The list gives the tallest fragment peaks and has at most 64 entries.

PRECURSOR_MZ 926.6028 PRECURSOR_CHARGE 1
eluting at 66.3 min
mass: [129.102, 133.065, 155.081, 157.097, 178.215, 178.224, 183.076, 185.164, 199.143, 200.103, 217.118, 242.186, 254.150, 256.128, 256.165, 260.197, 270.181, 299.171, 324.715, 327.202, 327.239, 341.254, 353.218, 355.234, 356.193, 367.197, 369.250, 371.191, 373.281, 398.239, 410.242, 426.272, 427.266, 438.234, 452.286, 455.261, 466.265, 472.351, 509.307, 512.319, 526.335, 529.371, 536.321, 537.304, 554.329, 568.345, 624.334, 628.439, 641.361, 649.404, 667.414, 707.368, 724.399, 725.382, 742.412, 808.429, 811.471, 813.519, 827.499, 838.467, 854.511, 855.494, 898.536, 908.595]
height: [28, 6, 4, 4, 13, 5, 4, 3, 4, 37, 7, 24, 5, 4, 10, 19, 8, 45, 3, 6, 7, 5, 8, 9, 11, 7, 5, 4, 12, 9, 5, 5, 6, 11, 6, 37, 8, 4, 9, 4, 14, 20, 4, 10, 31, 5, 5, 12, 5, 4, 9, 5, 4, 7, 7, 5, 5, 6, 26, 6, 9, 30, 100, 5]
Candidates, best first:
1) AQVVGVLKI | 99%
Modifications: none | Molecular formula: C43H79N11O11 | Calculated monoisotopic mass: 925.5961 Da | Precursor mass error: -0.6 ppm | Share of listed intensity explained: 48% | Backbone bonds with an ion: 6 of 8 | Source protein: F-actin-capping protein subunit alpha-1 (CAPZA1, P52907) | Precursor neutral mass: 925.596 Da | Order taken from the database: A1-Q2, K8-I9
Peaks accounted for: 299.171 -> b(3); 200.103 -> b(2); 455.261 -> b(5); 554.329 -> b(6); 242.186 -> y(2)-H2O; 529.371 -> y(5); 260.197 -> y(2); 526.335 -> a(6); 373.281 -> y(3); 628.439 -> y(6); 438.234 -> b(5)-NH3; 537.304 -> b(6)-NH3; 256.165 -> internal VVG; 355.234 -> internal VVGV; 667.414 -> b(7); 398.239 -> b(4); 270.181 -> internal GVL; 427.266 -> a(5); 327.202 -> internal QVV; 369.250 -> internal VGVL; 341.254 -> internal VLK; 908.595 -> prec-H2O; 649.404 -> b(7)-H2O; 472.351 -> y(4); 536.321 -> b(6)-H2O

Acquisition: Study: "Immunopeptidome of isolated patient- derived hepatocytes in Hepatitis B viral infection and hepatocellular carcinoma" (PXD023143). Species of origin: Homo sapiens. Conditions of this sample: extract: HLA-I bound peptides (immunoprecipitation). The peptides under study were measured in the absence of a protease digestion step. The instrument was Orbitrap Fusion Lumos, and the fragmentation method was HCD.